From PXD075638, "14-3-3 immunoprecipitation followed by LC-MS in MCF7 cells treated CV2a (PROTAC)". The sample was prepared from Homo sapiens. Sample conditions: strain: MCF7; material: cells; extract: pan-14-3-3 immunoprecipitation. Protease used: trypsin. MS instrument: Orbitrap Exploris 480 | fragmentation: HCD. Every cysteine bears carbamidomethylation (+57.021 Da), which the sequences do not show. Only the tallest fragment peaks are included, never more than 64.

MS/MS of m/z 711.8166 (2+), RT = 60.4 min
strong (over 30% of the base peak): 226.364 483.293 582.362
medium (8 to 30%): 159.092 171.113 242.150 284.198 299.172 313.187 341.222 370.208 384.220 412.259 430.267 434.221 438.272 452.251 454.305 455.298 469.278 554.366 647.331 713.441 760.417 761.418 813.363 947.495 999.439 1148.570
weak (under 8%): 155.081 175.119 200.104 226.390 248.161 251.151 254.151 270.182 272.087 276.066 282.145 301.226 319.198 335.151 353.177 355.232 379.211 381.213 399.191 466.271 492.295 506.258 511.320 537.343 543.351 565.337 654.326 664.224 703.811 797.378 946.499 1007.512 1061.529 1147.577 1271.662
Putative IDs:
1. DCSNWINVVCR - high
Modifications: only the fixed ones; Elemental formula: C58H91N19O19S2; Backbone bonds with an ion: 7 of 10; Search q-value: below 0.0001; Source protein: Protein furry homolog-like (FRYL, O94915); Position in protein: 2159-2169; Neutral mass: 1421.619 Da; Order not fixed by the main ion series: D1-C2, S3-N4, N7-V8
Assigned peaks: [(175.119, "y1 +R"), (335.151, "y2 +C"), (434.221, "y3 +V"), (647.331, "y5 +NV"), (760.417, "y6 +I"), (946.499, "y7 +W"), (1147.577, "y9 +SN"), (276.066, "b2 +DC"), (159.092, "immonium W")]